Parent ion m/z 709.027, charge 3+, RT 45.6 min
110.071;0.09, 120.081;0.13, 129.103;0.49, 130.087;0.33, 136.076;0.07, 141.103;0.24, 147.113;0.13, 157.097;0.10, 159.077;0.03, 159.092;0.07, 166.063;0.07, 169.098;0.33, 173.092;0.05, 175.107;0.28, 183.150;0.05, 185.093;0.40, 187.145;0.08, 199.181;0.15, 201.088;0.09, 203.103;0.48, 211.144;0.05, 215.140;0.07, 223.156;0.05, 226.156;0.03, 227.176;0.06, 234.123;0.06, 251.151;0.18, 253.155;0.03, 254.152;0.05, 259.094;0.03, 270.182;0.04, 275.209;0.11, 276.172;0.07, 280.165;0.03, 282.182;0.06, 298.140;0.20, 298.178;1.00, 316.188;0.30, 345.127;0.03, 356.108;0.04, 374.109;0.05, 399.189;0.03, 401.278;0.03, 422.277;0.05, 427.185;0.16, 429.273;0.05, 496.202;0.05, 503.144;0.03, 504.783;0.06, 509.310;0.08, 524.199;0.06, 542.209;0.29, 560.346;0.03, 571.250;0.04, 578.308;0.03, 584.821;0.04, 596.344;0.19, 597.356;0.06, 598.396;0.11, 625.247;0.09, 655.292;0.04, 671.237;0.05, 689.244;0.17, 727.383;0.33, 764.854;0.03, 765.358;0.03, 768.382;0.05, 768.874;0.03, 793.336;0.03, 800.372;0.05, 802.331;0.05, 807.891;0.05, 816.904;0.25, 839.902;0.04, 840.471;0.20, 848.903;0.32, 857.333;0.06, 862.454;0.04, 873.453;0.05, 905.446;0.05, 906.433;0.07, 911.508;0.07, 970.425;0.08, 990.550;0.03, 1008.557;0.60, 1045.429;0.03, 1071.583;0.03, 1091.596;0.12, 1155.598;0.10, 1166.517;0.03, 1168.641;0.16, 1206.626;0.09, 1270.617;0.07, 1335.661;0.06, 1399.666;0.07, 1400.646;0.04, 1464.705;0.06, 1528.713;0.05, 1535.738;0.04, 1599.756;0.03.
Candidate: TTILPAEEDM[+15.9949]PAIMSSFKK [0.99]
Formula: C93H153N21O31S2
Calculated mass: 2124.0483 Da
Share of listed intensity explained: 79%
Backbone bonds with an ion: 17 of 18
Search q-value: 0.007
Measured neutral mass: 2124.059 Da
Annotated peaks:
120.081: F immonium
129.103: y1-H2O+
130.087: y1-NH3+
141.103: int. PA-CO
147.113: y1+
169.098: int. PA
173.092: int. AE-CO
175.107: a2+
183.150: int. LP-CO
185.093: b2-H2O+
187.145: int. TI-CO
199.181: int. IL-CO
201.088: int. AE
203.103: b2+
211.144: int. LP
215.140: int. TI
227.176: int. IL
259.094: int. EE
275.209: y2+
276.172: int. FK
282.182: int. LPA
298.140: int. PAE
298.178: b3-H2O+
316.188: b3+
401.278: a4+
422.277: y3+
427.185: int. PAEE
429.273: b4+
504.783: y9++
509.310: y4+
542.209: int. PAEED
578.308: y10++
596.344: y5+
689.244: int. PAEEDM[+15.9949]
727.383: y6+
764.854: y13++
765.358: y13++ isotope
768.382: y14-CH4SO++
800.372: y14++
816.904: y15-CH4SO++
839.902: y15-H2O++
840.471: y7+
848.903: y15++
905.446: y16++
911.508: y8+
990.550: y9-H2O+
1008.557: y9+
1091.596: y10-CH4SO+
1155.598: y10+
1206.626: y11-CH4SO+
1270.617: y11+
1335.661: y12-CH4SO+
1399.666: y12+
1464.705: y13-CH4SO+
1528.713: y13+
1535.738: y14-CH4SO+
1599.756: y14+

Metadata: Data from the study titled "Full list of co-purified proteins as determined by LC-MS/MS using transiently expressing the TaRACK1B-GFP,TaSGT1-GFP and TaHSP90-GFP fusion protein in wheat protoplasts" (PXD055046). Species sampled: Triticum aestivum. Experimental condition: material: protoplasts; genotype: transient expression of TaSGT1-GFP; treatment: bait TaSGT1-GFP; time: 16 h after transfection; extract: immunoprecipitation eluate. Protease used: trypsin. Peptides were fragmented with HCD.